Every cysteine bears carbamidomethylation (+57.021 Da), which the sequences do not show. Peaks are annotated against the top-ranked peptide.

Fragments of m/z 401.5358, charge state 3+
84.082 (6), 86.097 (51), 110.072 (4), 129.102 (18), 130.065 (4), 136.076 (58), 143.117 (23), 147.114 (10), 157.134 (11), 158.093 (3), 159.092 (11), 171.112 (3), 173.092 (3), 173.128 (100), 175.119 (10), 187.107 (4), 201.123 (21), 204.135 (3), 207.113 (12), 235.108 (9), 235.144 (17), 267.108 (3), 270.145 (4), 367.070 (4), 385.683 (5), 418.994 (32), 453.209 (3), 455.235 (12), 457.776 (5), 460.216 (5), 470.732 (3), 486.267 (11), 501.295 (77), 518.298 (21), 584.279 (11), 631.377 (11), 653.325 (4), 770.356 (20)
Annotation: 147.114 [y1 +K] | 204.135 [y2 +G] | 455.235 [y4 +HN] | 584.279 [y5 +E] | 770.356 [y6 +W] | 385.683 [y6(2+)] | 470.732 [y8(2+) +AV] | 129.102 [y1-18] | 187.107 [y2-17] | 235.144 [a2] | 84.082 [immonium K-17] | 110.072 [immonium H] | 136.076 [immonium Y] | 159.092 [immonium W]
Best match: VYAVWEHNGK (very high, 99%)
Modifications: none; Error: -2.0 ppm; Share of listed intensity explained: 29%; Bonds covered: 6 of 9; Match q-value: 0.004; Measured neutral mass: 1201.586 Da; Order not shown by the fragments: V1-Y2, A3-V4, H7-N8

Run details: The sample: organism: biofilm bacterial community (Sphingomonas, Caulobacter, Acidovorax); material: biofilm scraped from pool wall; setting: storage pool for radioactive materials in a nuclear facility. The digesting enzyme was trypsin. Data were collected on Q Exactive HF.